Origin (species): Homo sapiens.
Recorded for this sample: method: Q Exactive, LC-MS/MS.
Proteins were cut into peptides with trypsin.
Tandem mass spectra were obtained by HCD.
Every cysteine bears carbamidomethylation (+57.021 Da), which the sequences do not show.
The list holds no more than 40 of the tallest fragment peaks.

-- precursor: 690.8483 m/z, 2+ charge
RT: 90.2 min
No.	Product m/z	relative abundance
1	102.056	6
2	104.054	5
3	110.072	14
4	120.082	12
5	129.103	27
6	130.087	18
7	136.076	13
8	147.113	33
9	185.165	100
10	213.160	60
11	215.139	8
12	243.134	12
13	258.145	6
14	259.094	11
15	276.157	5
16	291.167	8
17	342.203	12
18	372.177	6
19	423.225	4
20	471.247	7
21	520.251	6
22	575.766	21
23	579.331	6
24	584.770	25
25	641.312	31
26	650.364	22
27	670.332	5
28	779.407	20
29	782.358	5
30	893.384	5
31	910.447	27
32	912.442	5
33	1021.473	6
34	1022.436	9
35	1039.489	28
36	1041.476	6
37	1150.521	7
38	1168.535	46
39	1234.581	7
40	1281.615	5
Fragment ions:
ion	m/z
y1 +K	147.11
y2 +E	276.16
y3 +F	423.23
y4 +R	579.33
y5 +A	650.36
y6 +E	779.41
y7 +M	910.45
y8 +E	1039.49
y8^2+	520.25
y9 +E	1168.54
y9^2+	584.77
y10 +L	1281.62
y10^2+	641.31
b2 +VL	213.16
b3 +E	342.20
b4 +E	471.25
b10	1234.58
y1-H2O	129.10
y1-NH3	130.09
y2-H2O	258.15
y8-H2O	1021.47
y9-H2O	1150.52
y9-H2O^2+	575.77
a2	185.17
LE-CO internal	215.14
LE internal	243.13
EE internal	259.09
LEE internal	372.18
imm(E)	102.06
imm(M)	104.05
imm(F)	120.08
Best match: VLEEMEARFEK
Match probability: 99%
Modified residues: none
Formula: C60H97N15O20S
Theoretical neutral mass: 1379.6755 Da
Precursor mass error: +4.7 ppm
Intensity explained: 90%
Cleavages seen: 10 of 10
Residues whose order the peaks leave open: none